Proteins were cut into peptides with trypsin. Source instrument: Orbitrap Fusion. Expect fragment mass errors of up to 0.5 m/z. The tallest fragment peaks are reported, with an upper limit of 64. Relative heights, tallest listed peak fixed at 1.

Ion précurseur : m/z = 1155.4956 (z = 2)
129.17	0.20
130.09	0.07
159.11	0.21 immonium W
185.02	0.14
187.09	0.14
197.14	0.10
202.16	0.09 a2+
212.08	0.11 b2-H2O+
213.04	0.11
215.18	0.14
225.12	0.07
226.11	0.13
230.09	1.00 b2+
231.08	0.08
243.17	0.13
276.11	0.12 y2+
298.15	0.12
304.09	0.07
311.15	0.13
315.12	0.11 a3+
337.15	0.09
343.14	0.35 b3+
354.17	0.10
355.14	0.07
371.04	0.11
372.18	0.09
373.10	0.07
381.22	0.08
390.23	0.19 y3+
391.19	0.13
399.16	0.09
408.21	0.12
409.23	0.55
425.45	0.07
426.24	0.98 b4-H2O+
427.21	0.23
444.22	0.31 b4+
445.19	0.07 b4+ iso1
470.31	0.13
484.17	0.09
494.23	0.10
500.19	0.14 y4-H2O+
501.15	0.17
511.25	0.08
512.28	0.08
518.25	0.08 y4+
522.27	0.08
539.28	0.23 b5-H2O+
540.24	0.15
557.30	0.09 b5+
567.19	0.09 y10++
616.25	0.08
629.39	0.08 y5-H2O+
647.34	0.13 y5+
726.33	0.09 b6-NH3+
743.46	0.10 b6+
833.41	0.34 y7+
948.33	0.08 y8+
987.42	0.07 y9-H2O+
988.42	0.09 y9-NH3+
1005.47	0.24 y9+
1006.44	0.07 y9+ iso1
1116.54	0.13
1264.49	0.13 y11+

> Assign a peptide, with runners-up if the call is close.
DNLTLWTSDMQGDGEEQNKE [confident, 99%]

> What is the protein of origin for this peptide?
14-3-3 protein epsilon (Ywhae, P62260), residues 226 to 245.

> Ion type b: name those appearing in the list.
b2, b3, b4, b5 and b6.